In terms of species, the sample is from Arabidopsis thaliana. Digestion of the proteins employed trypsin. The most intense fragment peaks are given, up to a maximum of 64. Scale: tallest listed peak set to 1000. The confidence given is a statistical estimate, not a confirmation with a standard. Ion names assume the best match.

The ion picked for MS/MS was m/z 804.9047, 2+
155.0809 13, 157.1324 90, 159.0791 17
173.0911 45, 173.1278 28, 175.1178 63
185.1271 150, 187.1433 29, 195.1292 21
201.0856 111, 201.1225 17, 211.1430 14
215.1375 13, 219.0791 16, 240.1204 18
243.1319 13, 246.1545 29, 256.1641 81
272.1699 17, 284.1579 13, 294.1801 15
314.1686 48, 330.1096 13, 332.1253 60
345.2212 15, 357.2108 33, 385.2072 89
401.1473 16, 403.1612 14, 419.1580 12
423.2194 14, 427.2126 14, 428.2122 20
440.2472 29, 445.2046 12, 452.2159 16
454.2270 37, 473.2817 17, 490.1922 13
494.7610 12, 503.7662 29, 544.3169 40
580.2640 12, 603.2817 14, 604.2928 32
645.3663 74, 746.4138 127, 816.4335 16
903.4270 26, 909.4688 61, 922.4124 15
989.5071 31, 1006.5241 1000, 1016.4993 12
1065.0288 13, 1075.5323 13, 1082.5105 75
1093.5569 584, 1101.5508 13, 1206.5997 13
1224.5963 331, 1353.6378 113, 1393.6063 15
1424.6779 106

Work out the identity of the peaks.
175.1178 [y1]; 246.1545 [y2]; 345.2212 [y3]; 473.2817 [y4]; 544.3169 [y5]; 645.3663 [y6]; 746.4138 [y7]; 909.4688 [y8]; 1006.5241 [y9]; 503.7662 [y9 2+]; 1093.5569 [y10]; 1224.5963 [y11]; 1353.6378 [y12]; 1424.6779 [y13]; 185.1271 [b2]; 256.1641 [b3]; 385.2072 [b4]; 603.2817 [b6]; 989.5071 [y9-NH3]; 494.7610 [y9-H2O 2+]; 604.2928 [y11-NH3 2+]; 157.1324 [a2]; 357.2108 [a4]; 155.0809 [internal-TA-H2O]; 173.0911 [internal-TA]; 201.0856 [internal-AE]; 219.0791 [internal-MS]; 314.1686 [internal-LAE]; 332.1253 [internal-AEM]; 419.1580 [internal-AEMS]

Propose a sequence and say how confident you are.
1. ALAEMSPYTTAQVAR (high)

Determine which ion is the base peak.
At m/z 1006.5241 the ion is y9, which denotes the last 9 residues (PYTTAQVAR), charge 1+.